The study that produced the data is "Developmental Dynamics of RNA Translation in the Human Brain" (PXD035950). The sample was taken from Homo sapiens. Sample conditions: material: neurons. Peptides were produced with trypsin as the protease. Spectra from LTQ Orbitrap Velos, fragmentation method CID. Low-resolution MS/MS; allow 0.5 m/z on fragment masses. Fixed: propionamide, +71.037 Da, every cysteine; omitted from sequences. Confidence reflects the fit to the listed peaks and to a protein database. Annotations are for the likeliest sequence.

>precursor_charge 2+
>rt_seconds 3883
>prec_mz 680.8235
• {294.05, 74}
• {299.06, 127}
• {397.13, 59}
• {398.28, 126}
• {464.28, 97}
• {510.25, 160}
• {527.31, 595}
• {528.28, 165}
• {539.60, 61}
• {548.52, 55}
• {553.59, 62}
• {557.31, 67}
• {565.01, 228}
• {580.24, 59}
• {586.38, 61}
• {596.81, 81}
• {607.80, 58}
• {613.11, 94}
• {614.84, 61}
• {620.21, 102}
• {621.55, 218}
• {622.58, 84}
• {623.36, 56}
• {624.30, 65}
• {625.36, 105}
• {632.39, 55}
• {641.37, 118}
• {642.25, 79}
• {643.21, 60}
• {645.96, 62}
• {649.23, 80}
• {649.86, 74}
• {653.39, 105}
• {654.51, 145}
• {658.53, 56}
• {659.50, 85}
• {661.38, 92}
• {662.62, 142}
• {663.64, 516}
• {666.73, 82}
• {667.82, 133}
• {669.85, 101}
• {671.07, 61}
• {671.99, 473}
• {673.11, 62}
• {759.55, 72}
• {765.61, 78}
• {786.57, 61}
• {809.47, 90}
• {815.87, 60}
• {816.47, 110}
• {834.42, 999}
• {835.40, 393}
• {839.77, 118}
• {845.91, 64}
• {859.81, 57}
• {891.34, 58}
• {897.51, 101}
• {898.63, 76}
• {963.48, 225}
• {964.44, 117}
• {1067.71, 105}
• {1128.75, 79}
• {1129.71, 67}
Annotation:
- y2, 294.05
- y4, 464.28
- y8, 834.42
- y9, 963.48
- b4, 398.28
- b5, 527.31
- b6, 624.30
- b9, 897.51
- b11, 1067.71
- y8-H2O, 816.47
- b5-NH3, 510.25
- precursor-H2O 2+, 671.99
- b5 iso1, 528.28
- y8 iso1, 835.40
- y9 iso1, 964.44
Best hit: ALNVEPDGTGLTC (confident)
Modified residues: only the fixed ones; Formula: C56H93N15O22S; Calculated mass: 1359.6340 Da; Matched intensity: 45%; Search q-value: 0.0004; From protein: Peroxiredoxin-5, mitochondrial (PRDX5, P30044); Cleavage: one end was not made by the enzyme